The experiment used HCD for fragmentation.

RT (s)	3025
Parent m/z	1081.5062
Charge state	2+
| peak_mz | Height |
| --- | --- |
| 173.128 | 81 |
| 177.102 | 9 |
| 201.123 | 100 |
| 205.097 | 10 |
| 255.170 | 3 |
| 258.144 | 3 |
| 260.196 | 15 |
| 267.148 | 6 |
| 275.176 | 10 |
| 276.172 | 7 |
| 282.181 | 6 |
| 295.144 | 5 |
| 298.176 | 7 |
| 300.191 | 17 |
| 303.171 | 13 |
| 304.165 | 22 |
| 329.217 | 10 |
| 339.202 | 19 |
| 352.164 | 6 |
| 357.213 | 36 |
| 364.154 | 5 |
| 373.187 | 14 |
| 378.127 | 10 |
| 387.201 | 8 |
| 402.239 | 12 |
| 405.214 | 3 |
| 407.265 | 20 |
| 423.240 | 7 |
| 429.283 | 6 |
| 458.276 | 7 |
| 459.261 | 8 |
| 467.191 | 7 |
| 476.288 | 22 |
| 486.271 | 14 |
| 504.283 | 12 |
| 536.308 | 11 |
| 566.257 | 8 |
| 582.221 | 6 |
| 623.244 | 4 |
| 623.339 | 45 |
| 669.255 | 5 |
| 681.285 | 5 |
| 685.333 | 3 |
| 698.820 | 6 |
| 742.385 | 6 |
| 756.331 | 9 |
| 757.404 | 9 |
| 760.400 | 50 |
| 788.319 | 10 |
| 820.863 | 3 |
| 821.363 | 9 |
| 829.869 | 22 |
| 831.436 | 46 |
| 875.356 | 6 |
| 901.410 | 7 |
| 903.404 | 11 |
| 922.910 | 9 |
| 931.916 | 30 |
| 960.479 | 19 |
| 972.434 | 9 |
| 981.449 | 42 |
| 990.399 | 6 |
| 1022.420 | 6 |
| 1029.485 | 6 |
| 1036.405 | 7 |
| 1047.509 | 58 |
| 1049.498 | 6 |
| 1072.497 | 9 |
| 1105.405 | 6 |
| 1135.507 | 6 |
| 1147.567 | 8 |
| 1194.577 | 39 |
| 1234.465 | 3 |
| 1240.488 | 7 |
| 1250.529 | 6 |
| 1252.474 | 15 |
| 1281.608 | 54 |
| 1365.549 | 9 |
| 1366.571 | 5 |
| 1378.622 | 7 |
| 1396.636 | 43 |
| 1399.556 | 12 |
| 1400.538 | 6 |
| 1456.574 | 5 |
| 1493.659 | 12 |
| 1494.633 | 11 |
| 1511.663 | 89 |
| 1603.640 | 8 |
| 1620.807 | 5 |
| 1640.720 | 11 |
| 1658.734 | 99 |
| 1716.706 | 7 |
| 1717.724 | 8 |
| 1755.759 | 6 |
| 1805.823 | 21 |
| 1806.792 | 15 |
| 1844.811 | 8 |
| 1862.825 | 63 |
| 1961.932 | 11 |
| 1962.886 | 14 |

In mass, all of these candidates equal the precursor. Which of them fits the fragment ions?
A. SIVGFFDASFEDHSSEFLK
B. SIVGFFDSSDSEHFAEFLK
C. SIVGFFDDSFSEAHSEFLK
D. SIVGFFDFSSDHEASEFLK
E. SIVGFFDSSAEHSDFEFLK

Candidate C.

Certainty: 99%
Identified fragments:
201.123	b2
1658.734	y14
1511.663	y13
173.128	a2
1862.825	y16
1047.509	y9
1281.608	y11
760.400	y6
831.436	y7
623.339	y5
1396.636	y12
981.449	y17(2+)
1194.577	y10
357.213	b4
931.916	y16(2+)
304.165	int VGF
476.288	a5
829.869	y14(2+)
407.265	y3
339.202	b4-18
960.479	y8
300.191	b3
260.196	y2
486.271	b5-18
504.283	b5
1493.659	y13-18
903.404	y15(2+)
536.308	y4
1640.720	y14-18
1494.633	y13-17
205.097	int GF
329.217	a4
378.127	int FDD
177.102	int GF-28
1072.497	precursor-18(2+)
972.434	y17-18(2+)
922.910	y16-18(2+)
756.331	y13(2+)
821.363	y14-17(2+)
1844.811	y16-18
1378.622	y12-18
467.191	int GFFD
742.385	y6-18
282.181	b3-18
698.820	y12(2+)
267.148	int FF-28
352.164	int GFF
1755.759	b16
295.144	int FF
820.863	y14-18(2+)